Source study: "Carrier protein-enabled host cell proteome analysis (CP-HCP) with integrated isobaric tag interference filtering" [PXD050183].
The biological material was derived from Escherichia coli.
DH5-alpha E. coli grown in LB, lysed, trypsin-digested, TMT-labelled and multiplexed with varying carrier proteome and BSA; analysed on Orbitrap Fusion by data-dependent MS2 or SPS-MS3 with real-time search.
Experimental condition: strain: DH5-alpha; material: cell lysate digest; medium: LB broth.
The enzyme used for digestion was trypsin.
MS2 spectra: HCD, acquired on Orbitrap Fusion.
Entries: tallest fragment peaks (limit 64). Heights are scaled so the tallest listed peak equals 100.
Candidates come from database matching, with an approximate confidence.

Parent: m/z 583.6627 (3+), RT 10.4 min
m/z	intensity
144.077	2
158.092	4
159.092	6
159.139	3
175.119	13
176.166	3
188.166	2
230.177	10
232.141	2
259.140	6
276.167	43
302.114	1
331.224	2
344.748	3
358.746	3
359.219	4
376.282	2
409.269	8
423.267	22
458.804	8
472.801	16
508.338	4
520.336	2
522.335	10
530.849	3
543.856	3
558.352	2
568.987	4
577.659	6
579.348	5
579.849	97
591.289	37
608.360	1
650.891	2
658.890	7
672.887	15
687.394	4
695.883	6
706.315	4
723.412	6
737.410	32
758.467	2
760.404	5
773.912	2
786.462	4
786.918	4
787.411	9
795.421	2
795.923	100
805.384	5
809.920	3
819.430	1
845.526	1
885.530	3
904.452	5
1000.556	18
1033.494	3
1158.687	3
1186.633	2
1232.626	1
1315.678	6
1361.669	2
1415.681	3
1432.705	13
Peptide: (tmt)-EK(tmt)EVVDWETR
Confidence in the match: 99%
PTMs: a TMT 6/10/11-plex tag on the N-terminus and a TMT 6/10/11-plex tag on K2; Mass error: +8.7 ppm; Explained intensity: 57%; Backbone bonds with an ion: 9 of 9; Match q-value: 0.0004; Species: Escherichia coli; Precursor neutral mass: 1747.966 Da
Fragment matches: y1-NH3 158.09, immonium W 159.09, y1 175.12, y2-NH3 259.14, y2 276.17, DW internal 302.11, a1 331.22, b2^2 358.75, b1 359.22, b3^2 423.27, b4^2 472.80, b5^2 522.34, precursor-H2O^3 577.66, b6^2 579.85, y4 591.29, b7^2 672.89, y9^2 695.88, y5 706.32, b8^2 737.41, y6 805.38, b3 845.53, y7 904.45, y8 1033.49, b6 1158.69